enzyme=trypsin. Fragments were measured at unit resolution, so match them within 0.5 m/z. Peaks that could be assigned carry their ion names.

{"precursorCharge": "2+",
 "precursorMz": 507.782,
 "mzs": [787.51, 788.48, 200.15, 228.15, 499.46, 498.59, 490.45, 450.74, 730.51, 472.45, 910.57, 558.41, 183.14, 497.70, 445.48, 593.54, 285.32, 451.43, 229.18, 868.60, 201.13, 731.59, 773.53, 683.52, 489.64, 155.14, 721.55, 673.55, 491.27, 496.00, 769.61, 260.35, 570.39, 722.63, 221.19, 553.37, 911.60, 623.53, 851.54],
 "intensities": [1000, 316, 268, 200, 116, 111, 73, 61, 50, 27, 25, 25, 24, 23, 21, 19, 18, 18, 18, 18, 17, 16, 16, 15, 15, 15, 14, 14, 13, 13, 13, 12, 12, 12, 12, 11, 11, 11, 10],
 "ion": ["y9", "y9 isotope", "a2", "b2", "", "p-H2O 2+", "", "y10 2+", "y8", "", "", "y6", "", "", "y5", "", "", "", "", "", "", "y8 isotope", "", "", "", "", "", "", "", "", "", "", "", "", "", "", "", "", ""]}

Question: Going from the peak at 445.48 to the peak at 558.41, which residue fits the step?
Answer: It works out to 112.93, which fits leucine or isoleucine (L/I) (residue mass 113.08).

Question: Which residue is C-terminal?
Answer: The residue is lysine (K).

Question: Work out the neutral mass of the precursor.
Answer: M = (m/z − 1.00728) × 2 = 1013.549 Da.

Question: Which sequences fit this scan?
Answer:
1. NIGGDLGGAIK - very high

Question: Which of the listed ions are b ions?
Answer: b2.

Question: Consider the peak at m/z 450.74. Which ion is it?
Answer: The m/z 450.74 peak is y10 2+, meaning the last 10 residues (IGGDLGGAIK), charge 2+.

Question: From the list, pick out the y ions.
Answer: y5, y6, y8, y9 and y10.